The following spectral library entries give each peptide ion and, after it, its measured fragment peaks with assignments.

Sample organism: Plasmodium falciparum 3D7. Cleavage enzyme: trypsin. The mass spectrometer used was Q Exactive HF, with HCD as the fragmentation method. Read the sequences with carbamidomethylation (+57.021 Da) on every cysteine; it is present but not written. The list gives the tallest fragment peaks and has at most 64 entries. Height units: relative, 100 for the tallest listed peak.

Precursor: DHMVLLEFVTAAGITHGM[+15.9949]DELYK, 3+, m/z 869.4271
183.113 = 4
199.180 = 5 <internal LL-CO>
213.160 = 4 <internal VL>
220.007 = 11
220.034 = 24
225.098 = 14 <a2>
227.175 = 5 <internal LL>
231.115 = 6 <internal MV>
235.082 = 7 <b2-H2O>
236.066 = 13
243.133 = 7 <internal LE>
253.093 = 100 <b2>
269.105 = 4 <internal HM>
277.117 = 4 <internal EF>
310.175 = 11 <y2>
330.181 = 5
356.218 = 4 <internal LLE>
366.124 = 10 <b3-H2O>
384.133 = 75 <b3>
390.200 = 5 <internal LEF>
396.168 = 4
423.258 = 4 <y3>
455.205 = 5 <a4>
455.277 = 4
483.201 = 40 <b4>
503.281 = 4
552.301 = 5 <y4>
584.297 = 4 <b10-H2O^2>
596.287 = 22 <b5>
602.352 = 4
620.315 = 4
709.376 = 12 <b6>
710.370 = 4
761.864 = 4 <y14^2>
797.206 = 4
807.394 = 11
838.412 = 26 <b7>
871.377 = 11 <y7>
907.407 = 4
944.441 = 6 <y8-CH4SO>
985.483 = 16 <b8>
1008.443 = 8 <y8>
1045.492 = 13 <y9-CH4SO>
1046.478 = 6
1084.543 = 5 <b9>
1109.489 = 15 <y9>
1112.533 = 5
1199.657 = 4
1200.664 = 6
1213.551 = 4
1215.605 = 14 <y11-CH4SO>
1222.576 = 4 <y10>
1279.599 = 11 <y11>
1286.653 = 12
1287.607 = 5
1350.633 = 11 <y12>
1351.614 = 7
1357.666 = 8 <y13-CH4SO>
1421.664 = 8 <y13>
1458.736 = 14
1460.706 = 4
1522.712 = 15 <y14>
1558.743 = 4
1621.783 = 4 <y15>
Match confidence: 99%